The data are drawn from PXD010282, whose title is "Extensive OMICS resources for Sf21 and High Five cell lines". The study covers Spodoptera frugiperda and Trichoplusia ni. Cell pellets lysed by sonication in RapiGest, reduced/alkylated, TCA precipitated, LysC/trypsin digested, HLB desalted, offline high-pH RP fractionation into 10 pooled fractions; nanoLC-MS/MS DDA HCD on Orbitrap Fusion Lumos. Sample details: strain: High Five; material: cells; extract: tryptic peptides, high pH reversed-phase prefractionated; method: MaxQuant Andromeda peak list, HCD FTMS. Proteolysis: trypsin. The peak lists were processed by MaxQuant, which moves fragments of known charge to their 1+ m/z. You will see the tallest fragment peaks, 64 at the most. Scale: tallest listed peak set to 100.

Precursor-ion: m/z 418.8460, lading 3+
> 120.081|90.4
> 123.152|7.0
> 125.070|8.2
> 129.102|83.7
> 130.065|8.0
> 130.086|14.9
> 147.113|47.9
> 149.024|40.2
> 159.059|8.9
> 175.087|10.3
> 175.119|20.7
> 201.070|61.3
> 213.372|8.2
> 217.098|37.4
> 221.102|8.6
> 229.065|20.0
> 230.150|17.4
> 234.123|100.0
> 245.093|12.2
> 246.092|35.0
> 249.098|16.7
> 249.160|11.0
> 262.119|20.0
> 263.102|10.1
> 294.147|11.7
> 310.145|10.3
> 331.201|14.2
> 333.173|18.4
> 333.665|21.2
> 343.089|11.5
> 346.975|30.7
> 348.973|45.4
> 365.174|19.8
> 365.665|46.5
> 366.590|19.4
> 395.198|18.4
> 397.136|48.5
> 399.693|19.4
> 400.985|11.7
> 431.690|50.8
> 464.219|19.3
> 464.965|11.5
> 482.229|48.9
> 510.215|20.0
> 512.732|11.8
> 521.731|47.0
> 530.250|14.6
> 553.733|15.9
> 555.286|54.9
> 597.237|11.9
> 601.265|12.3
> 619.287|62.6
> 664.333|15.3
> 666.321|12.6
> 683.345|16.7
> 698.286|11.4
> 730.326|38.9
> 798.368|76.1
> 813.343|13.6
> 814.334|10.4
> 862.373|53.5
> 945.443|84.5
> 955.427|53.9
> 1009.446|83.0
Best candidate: MNFDQHSTM[Oxidation]K
Confidence: 0.99
Other candidates: none in contention
Modifications: oxidation on M9
Theoretical neutral mass: 1253.5169 Da
Share of listed intensity explained: 52%
Backbone bonds with an ion: 7 of 9
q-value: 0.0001
From protein: Ferritin light chain (Fer2LCH, A0A7E5WUT2)
Position in protein: 120-129
Species: Trichoplusia ni
Neutral mass: 1253.516 Da
Fragment annotation: y1 at 147.11; y2 at 294.15; y3 at 395.20; y4 at 482.23; y5 at 619.29; y5^2+ at 310.15; y7 at 862.37; y7^2+ at 431.69; y8 at 1009.45; b2 at 246.09; y1-18 at 129.10; y1-17 at 130.09; y2-64 at 230.15; y3-64 at 331.20; y4-18 at 464.22; y5-64 at 555.29; y6-64 at 683.35; y6-17 at 730.33; y6-18^2+ at 365.17; y6-17^2+ at 365.67; y7-64^2+ at 399.69; y8-64 at 945.44; y9-17^2+ at 553.73; b2-17 at 229.07; Imm-F at 120.08